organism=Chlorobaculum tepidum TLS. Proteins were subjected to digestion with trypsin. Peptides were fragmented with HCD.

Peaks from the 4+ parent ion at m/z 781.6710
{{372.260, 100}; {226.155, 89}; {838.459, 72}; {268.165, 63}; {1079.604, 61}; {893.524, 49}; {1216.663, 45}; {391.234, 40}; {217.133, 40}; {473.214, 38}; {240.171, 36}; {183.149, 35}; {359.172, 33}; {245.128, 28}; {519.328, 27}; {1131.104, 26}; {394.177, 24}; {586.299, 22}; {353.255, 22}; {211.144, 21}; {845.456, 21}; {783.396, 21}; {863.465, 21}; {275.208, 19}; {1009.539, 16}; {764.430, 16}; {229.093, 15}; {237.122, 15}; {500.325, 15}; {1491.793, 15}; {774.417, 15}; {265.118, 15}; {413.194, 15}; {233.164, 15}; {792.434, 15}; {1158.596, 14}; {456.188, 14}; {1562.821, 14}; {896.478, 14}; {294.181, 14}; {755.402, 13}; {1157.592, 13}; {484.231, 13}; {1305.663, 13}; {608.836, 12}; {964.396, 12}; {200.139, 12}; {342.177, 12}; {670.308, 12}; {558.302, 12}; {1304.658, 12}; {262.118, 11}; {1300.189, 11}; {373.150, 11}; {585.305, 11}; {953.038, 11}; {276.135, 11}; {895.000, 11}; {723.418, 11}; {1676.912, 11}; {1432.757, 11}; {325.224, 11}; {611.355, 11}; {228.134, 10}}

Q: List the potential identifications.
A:
- GPIIFTYAPFNNILAFQHWIGGFFPKK [99%]

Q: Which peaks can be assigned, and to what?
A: 183.149 -> int PI-CO, 200.139 -> int NI-CO, 211.144 -> int PI, 217.133 -> int PF-CO, 226.155 -> int PK, 228.134 -> int NI, 229.093 -> int NN, 237.122 -> int TY-CO, 240.171 -> a3+, 245.128 -> int PF, 262.118 -> int FN, 265.118 -> int TY, 268.165 -> b3+, 275.208 -> y2+, 276.135 -> int FQ, 342.177 -> int NNI, 359.172 -> int PFN, 372.260 -> y3+, 413.194 -> int FQH, 473.214 -> int PFNN, 484.231 -> int AFQH, 519.328 -> y4+, 586.299 -> int PFNNI, 608.836 -> y10++, 611.355 -> b6-H2O+, 723.418 -> y6+, 764.430 -> a7+, 774.417 -> b7-H2O+, 792.434 -> b7+, 838.459 -> y14++, 845.456 -> b8-H2O+, 863.465 -> b8+, 893.524 -> y8+, 895.000 -> y15++, 1079.604 -> y9+, 1131.104 -> y19++, 1216.663 -> y10+, 1491.793 -> y12+, 1562.821 -> y13+

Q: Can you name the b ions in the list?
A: b3, b7 and b8.

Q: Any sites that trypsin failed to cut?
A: The peptide has 1, after K26.

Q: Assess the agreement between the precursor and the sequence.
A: +0.5 ppm, based on a calculated m/z of 781.6706.

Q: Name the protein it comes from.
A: Magnesium protoporphyrin IX methyltransferase (bchM, Q8KB38), residues 160 to 186.